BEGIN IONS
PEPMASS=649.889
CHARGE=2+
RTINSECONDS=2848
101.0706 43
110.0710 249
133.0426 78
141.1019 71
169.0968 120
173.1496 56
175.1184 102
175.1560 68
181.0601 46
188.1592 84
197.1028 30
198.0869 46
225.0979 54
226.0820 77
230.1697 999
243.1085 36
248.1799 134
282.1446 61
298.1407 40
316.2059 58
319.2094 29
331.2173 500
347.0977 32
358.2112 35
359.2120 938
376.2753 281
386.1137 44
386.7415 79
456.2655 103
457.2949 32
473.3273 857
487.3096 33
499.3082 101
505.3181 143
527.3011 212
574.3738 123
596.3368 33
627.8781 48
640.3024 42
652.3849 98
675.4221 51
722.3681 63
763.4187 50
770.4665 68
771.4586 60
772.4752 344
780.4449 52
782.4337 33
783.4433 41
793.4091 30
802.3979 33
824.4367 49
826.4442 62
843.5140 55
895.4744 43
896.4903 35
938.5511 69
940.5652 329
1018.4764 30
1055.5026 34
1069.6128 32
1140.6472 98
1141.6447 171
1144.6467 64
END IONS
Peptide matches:
1) (+229.16)-EPAPTTPK(+229.16), confident, 99%
Modifications: a TMT 6/10/11-plex tag on the N-terminus and a TMT 6/10/11-plex tag on K8
Formula: C53[13C]8H101N11[15N]2O17
Calculated mass: 1297.7647 Da
Cleavages seen: 7 of 7
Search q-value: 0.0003
Source protein: Proteoglycan 4 (PRG4, G3MYM8)
Taxon: Bos taurus
Peak assignments:
y1 +K(+229.16): 376.2753
y2 +P: 473.3273
y3 +T: 574.3738
y4 +T: 675.4221
y5 +P: 772.4752
y5^2: 386.7415
y6 +A: 843.5140
y7 +P: 940.5652
b1 +(+229.16)-E: 359.2120
b2 +P: 456.2655
b3 +A: 527.3011
b6 +PTT: 826.4442
a1: 331.2173
a3: 499.3082
int PA-CO: 141.1019
int PA: 169.0968
intact tag: 230.1697

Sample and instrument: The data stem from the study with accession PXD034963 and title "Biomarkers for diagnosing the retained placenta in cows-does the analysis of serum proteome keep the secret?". Taxonomy: Bos taurus. The proteins underwent trypsin digestion. Tandem mass spectra were obtained on Q Exactive.